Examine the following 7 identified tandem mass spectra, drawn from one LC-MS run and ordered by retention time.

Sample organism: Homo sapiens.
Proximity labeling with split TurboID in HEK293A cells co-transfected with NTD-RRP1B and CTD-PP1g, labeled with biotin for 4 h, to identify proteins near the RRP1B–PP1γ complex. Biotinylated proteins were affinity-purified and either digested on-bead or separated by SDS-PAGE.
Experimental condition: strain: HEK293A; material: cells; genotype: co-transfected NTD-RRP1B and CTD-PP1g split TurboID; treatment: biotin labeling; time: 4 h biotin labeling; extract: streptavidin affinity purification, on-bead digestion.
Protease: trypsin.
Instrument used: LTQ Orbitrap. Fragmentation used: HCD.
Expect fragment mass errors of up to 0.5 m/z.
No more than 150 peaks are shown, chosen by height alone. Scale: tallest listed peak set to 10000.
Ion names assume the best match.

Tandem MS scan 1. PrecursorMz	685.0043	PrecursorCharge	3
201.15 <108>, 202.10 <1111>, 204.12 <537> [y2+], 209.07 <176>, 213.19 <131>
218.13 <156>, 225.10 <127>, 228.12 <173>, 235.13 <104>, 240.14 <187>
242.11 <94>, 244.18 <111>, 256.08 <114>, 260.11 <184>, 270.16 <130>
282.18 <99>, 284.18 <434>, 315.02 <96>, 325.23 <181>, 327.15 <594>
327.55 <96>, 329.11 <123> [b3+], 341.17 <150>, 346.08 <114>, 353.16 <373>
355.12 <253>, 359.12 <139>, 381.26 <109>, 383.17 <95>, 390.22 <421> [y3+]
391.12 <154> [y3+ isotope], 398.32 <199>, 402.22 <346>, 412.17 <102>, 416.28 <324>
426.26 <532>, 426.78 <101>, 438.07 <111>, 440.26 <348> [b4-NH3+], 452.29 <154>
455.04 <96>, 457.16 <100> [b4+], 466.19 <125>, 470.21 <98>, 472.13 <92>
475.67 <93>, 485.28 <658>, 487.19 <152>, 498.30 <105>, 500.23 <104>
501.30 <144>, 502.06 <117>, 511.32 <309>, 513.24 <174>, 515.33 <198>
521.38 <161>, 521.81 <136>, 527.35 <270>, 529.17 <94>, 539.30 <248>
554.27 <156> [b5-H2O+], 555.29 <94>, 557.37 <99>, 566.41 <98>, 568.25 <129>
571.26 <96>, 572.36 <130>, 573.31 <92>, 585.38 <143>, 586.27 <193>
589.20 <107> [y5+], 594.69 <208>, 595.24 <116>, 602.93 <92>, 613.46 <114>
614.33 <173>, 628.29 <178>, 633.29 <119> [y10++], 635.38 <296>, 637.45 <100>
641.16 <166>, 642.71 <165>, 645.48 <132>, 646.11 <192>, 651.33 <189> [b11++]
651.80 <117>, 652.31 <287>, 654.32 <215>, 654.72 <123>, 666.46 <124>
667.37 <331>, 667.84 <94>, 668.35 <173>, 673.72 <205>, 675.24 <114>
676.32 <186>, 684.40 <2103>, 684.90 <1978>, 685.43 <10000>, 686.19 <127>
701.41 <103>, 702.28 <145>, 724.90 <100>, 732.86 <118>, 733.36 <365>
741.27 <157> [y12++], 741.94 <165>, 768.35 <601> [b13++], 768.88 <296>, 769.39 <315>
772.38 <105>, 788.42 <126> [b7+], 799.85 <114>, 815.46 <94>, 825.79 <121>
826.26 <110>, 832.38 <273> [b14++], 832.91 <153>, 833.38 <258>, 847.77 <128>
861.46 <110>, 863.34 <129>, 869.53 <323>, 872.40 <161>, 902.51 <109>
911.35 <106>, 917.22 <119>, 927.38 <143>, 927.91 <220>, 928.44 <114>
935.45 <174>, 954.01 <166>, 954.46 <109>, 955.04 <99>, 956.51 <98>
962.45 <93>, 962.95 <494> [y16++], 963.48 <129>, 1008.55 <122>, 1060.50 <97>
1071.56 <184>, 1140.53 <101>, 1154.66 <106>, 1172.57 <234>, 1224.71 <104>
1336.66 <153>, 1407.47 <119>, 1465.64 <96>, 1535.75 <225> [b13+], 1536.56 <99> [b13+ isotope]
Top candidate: KAEKDSERDELYAQWGK (99%)
Chemical formula: C89H137N25O31
Calculated monoisotopic mass: 2051.9912 Da
Cleavages seen: 10 of 16
Species: Homo sapiens
Residues the ladder does not order: A2-E3, S6-E7, R8-L11, G16-K17

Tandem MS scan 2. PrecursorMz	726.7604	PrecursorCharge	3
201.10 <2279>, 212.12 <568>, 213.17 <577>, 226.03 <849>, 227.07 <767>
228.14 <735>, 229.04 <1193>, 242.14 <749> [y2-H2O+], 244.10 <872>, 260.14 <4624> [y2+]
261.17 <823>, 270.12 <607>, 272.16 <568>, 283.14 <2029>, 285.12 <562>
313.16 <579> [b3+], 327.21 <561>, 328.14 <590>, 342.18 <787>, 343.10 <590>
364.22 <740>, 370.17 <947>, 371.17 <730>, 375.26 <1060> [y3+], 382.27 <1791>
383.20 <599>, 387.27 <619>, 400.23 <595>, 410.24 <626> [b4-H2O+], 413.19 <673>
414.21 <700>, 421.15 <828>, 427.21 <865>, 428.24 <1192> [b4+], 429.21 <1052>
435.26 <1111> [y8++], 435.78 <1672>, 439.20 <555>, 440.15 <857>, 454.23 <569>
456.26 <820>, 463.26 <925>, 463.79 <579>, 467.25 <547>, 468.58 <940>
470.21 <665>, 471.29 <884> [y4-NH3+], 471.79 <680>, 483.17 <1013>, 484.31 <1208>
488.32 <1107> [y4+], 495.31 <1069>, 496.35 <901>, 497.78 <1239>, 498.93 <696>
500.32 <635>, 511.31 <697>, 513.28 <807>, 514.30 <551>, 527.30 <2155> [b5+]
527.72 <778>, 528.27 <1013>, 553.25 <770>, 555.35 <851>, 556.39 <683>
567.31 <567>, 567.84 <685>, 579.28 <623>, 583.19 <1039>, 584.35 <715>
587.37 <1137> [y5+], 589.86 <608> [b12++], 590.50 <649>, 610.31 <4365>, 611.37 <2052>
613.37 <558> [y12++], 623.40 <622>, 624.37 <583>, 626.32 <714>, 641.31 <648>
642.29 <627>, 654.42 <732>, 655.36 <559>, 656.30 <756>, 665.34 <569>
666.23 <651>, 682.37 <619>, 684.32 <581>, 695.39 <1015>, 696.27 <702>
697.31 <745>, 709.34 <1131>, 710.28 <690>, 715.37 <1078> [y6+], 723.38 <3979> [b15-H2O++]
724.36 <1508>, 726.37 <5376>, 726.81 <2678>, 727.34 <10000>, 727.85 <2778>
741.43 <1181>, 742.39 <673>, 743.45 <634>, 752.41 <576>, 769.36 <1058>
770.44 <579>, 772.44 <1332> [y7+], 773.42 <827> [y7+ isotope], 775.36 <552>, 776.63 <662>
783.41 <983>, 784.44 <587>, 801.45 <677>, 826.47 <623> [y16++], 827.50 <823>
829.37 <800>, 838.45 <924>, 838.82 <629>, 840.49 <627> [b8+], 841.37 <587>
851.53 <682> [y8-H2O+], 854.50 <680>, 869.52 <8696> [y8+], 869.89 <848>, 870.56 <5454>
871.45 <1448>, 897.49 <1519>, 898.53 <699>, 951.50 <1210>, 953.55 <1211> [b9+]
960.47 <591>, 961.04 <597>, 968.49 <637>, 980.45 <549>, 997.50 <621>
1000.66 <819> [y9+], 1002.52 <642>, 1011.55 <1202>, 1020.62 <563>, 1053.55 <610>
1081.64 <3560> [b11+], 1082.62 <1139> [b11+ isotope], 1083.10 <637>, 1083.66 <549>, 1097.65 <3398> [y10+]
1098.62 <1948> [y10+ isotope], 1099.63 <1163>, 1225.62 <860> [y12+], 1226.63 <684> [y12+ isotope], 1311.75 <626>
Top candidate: ALKDVKGQIGAPMPGKVIDIK (99%)
Chemical formula: C98H172N26O27S
Calculated monoisotopic mass: 2177.2606 Da
Cleavages seen: 14 of 20
Species: Homo sapiens
Residues the ladder does not order: A1-K3, K6-Q8, G10-A11, I20-K21

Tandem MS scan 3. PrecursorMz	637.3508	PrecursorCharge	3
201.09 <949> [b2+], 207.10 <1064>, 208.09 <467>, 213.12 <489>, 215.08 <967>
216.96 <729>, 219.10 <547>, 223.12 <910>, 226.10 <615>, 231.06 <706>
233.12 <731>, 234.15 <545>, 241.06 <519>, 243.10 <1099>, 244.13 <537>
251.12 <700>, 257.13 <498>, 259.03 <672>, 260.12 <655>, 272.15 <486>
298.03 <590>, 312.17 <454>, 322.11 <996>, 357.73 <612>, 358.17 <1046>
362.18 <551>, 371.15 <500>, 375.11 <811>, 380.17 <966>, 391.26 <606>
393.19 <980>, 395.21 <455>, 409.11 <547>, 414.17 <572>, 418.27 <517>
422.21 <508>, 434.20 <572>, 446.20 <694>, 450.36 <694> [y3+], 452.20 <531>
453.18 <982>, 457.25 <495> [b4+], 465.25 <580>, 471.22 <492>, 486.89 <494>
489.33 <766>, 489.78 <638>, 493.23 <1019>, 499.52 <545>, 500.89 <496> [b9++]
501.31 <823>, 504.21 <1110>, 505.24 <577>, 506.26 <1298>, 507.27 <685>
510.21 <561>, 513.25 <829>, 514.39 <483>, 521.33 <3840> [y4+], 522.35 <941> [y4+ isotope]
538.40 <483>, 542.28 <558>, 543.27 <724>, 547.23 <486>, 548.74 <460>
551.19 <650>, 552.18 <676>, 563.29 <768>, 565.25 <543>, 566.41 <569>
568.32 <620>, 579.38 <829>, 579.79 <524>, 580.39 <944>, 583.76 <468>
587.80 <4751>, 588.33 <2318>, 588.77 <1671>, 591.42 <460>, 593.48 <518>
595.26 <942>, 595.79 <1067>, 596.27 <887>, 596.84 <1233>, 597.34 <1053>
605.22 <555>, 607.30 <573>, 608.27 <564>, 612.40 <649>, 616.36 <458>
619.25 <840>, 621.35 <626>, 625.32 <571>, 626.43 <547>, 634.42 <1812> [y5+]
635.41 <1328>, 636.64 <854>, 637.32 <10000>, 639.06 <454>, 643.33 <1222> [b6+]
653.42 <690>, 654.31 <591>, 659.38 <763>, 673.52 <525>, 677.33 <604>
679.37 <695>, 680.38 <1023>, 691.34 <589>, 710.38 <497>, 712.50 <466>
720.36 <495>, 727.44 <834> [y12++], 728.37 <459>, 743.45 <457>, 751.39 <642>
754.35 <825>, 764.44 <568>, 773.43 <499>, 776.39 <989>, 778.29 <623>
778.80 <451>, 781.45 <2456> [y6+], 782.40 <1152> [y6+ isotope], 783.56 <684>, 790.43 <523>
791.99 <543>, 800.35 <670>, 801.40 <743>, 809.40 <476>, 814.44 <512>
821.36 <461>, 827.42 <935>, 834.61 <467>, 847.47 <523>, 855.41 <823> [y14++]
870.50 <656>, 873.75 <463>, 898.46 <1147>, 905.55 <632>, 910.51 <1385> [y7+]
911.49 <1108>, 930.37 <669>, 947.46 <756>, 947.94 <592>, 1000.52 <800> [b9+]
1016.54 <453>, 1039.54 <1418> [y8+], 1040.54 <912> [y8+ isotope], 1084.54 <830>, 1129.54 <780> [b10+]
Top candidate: SLKKADVEEEFLAFRK (99%)
Chemical formula: C87H140N22O26
Calculated monoisotopic mass: 1909.0309 Da
Cleavages seen: 9 of 15
Species: Homo sapiens
Residues the ladder does not order: S1-L2, A5-D6, V7-E8, F14-K16

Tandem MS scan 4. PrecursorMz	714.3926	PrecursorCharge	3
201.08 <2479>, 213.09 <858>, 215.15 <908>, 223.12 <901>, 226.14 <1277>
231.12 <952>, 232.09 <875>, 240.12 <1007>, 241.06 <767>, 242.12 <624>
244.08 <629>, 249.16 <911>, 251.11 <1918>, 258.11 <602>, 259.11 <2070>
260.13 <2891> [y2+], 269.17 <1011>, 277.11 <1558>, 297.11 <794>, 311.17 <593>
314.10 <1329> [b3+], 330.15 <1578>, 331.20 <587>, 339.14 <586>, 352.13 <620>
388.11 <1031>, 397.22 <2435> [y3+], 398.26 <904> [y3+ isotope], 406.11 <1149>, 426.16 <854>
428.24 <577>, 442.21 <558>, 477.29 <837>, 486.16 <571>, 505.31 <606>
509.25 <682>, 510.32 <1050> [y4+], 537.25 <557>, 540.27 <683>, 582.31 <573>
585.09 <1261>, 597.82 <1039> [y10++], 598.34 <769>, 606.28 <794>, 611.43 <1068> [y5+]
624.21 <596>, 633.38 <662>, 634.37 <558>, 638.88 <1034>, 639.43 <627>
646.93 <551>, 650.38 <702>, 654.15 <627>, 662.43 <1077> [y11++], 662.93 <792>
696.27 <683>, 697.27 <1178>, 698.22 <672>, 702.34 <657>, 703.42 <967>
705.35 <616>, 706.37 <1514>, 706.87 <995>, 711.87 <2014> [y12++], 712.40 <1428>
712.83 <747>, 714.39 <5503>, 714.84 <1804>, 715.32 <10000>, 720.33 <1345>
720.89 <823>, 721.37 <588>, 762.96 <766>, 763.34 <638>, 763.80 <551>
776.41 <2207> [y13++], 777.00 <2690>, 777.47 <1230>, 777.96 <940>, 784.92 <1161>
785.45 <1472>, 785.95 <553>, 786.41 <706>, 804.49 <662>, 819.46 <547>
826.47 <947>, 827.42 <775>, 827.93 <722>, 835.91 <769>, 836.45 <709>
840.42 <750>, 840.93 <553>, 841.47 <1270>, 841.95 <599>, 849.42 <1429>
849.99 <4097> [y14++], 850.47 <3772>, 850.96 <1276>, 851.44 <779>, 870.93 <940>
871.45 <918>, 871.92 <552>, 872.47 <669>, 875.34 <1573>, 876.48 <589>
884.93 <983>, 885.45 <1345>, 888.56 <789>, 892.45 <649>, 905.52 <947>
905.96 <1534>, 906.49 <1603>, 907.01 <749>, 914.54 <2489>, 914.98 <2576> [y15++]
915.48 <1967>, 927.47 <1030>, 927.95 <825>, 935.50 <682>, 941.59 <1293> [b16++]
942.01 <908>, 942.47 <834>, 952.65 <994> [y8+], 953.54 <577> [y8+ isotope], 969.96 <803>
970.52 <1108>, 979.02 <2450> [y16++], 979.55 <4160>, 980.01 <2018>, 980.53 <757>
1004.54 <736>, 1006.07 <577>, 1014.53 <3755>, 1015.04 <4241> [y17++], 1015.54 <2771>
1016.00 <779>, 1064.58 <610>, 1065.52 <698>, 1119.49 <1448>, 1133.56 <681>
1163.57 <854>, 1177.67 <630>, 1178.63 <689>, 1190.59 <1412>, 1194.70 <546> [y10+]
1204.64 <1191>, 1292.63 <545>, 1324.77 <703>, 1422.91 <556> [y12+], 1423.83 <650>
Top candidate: IAEEFEVELERGKTLHIK (99%)
Chemical formula: C96H157N25O30
Calculated monoisotopic mass: 2140.1528 Da
Cleavages seen: 13 of 17
Species: Homo sapiens
Residues the ladder does not order: L9-E10, R11-K13, I17-K18

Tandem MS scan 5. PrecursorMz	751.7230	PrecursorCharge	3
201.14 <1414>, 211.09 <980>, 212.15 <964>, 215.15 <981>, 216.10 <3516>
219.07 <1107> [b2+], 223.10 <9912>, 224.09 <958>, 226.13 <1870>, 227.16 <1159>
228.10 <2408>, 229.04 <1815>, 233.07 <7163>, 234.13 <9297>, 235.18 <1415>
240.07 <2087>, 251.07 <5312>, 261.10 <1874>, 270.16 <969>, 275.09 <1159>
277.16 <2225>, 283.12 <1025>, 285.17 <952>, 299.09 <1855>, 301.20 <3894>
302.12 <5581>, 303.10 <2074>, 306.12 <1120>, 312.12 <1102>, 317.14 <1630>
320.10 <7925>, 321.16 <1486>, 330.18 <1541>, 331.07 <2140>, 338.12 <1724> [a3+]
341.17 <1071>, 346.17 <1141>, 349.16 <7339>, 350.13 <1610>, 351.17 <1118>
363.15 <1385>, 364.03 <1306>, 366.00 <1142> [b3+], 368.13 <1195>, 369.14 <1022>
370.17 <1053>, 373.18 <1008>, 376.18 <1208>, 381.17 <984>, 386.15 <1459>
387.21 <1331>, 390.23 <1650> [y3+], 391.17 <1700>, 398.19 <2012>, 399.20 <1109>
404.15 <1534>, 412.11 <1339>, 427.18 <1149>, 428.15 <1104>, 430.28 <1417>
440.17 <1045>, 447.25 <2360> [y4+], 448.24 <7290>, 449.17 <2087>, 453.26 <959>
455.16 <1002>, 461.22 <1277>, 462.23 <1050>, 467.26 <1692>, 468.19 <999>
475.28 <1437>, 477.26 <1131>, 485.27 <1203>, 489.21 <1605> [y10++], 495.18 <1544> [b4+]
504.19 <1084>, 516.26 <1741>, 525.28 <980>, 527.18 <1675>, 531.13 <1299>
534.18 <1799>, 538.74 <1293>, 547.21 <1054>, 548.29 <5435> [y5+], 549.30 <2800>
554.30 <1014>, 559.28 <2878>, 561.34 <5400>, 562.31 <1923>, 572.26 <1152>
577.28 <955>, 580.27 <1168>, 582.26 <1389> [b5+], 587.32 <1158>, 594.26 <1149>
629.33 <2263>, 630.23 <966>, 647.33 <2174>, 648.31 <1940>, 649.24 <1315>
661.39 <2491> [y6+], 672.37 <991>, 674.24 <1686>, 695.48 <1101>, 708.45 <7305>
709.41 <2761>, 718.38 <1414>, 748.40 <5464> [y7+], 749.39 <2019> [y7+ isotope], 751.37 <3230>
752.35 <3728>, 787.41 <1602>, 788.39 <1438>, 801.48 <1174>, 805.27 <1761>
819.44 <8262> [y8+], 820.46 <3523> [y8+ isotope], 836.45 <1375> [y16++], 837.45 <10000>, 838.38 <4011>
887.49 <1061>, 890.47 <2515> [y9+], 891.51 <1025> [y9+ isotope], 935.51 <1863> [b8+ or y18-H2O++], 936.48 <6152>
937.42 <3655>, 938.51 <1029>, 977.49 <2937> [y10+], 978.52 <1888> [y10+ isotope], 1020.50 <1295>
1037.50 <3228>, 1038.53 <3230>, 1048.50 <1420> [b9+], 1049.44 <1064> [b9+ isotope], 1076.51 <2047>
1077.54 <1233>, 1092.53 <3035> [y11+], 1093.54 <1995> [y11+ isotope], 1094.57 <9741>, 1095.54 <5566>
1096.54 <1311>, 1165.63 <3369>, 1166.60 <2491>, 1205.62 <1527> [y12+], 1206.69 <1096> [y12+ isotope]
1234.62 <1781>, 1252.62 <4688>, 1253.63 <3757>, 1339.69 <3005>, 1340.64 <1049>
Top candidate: AFM[+15.9949]ESPKQILDSAASLTGSKR (99%)
Chemical formula: C96H161N27O33S
Calculated monoisotopic mass: 2252.1471 Da
Cleavages seen: 14 of 20
Species: Homo sapiens
Residues the ladder does not order: A1-F2, P6-I9, S19-R21

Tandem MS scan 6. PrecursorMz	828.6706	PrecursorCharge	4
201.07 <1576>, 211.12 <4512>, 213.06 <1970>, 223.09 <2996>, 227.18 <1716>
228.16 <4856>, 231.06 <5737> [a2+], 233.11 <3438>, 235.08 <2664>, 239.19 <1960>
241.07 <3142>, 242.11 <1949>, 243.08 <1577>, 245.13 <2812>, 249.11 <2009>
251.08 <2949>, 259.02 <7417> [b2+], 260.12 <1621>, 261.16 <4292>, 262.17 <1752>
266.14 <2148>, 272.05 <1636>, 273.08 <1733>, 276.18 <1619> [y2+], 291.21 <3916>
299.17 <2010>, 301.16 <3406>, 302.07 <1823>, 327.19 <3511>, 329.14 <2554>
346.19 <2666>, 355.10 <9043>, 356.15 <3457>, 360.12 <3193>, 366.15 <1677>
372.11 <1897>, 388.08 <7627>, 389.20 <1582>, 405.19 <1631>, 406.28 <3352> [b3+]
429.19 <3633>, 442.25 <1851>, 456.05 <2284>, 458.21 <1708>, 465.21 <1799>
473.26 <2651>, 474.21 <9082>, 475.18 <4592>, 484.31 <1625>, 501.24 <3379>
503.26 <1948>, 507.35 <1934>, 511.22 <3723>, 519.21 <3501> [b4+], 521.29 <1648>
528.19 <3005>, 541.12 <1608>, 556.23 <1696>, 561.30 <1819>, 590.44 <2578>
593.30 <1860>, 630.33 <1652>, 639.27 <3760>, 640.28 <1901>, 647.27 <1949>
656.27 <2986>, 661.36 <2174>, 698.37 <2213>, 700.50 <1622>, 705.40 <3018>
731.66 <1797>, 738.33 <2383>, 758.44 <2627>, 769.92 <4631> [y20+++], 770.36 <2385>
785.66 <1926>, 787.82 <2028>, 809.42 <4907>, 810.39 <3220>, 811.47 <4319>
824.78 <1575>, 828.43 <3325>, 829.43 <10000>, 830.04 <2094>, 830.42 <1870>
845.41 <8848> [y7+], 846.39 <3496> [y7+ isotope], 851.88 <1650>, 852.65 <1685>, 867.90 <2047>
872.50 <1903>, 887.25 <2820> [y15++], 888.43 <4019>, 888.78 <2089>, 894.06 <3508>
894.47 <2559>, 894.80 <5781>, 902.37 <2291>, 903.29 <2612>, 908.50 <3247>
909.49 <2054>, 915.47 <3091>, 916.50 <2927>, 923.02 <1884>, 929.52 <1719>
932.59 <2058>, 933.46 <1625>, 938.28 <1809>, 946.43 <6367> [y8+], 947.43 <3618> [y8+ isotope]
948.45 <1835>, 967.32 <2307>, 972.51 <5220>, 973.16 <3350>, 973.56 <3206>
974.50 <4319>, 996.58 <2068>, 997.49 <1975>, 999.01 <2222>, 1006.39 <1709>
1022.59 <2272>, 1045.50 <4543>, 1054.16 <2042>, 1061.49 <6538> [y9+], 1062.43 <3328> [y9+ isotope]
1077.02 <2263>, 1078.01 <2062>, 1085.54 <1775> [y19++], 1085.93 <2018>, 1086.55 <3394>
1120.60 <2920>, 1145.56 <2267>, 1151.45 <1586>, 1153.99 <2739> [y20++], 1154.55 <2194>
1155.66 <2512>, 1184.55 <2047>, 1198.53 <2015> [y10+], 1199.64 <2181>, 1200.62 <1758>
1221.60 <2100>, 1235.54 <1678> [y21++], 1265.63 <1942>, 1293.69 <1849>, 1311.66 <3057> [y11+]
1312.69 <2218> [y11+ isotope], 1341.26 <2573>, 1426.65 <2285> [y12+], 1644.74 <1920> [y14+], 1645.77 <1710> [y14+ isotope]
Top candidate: EEFLIPIYHQVAVQFADLHDTPGRMQEK (99%)
Chemical formula: C150H227N39O44S
Calculated monoisotopic mass: 3310.6445 Da
Cleavages seen: 15 of 27
Species: Homo sapiens
Residues the ladder does not order: I5-I7, Q10-V13, F15-A16, P22-Q26, E27-K28

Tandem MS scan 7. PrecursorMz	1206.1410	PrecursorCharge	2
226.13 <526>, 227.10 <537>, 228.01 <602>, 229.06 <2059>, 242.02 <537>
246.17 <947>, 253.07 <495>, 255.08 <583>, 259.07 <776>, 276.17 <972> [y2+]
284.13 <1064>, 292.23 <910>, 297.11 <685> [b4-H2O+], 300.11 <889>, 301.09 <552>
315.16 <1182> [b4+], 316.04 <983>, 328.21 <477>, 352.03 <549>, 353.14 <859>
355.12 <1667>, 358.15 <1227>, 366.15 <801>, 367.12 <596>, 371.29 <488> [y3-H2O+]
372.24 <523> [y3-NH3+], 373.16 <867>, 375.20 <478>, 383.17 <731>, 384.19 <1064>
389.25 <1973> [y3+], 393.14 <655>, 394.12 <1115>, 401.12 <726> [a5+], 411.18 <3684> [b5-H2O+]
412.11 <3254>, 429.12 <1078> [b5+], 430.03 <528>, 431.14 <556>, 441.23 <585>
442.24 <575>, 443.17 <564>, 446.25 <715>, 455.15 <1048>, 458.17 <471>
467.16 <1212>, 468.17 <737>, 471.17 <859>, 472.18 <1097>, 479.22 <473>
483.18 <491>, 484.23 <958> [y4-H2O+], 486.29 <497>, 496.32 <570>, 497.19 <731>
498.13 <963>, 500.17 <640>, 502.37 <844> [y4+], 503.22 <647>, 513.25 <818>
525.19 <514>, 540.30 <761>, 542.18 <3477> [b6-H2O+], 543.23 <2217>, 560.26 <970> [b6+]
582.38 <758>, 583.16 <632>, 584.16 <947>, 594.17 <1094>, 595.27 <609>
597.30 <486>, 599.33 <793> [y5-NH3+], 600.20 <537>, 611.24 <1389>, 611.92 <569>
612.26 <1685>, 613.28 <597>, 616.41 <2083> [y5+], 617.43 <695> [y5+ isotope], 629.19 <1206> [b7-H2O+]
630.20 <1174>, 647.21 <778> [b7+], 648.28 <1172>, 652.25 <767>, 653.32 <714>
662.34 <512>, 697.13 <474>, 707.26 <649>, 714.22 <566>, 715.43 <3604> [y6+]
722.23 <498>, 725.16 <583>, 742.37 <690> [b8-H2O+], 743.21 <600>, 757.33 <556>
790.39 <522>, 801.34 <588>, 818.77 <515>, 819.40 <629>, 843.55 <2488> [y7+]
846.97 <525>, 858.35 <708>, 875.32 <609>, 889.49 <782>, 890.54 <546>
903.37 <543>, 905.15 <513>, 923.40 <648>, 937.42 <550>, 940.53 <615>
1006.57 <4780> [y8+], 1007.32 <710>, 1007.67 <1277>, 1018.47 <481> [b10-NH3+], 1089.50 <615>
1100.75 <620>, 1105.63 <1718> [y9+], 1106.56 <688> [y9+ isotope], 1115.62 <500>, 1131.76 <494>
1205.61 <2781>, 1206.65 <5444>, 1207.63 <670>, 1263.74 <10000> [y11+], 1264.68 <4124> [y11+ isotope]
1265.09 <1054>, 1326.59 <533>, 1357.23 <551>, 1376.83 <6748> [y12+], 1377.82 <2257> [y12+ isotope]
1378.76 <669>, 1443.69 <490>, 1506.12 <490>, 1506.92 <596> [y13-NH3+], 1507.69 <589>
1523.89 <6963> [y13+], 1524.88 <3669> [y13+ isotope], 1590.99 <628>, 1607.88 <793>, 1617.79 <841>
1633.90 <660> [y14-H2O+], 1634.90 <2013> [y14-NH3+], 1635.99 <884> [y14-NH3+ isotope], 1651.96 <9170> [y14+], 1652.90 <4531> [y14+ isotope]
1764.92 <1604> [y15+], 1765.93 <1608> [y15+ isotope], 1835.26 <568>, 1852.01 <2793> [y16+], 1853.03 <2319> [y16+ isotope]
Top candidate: EAGGNMSIQFLGTVYKVNILTR (99%)
Chemical formula: C107H175N29O32S
Calculated monoisotopic mass: 2410.2679 Da
Cleavages seen: 16 of 21
Species: Homo sapiens
Residues the ladder does not order: E1-G4, G12-T13, T21-R22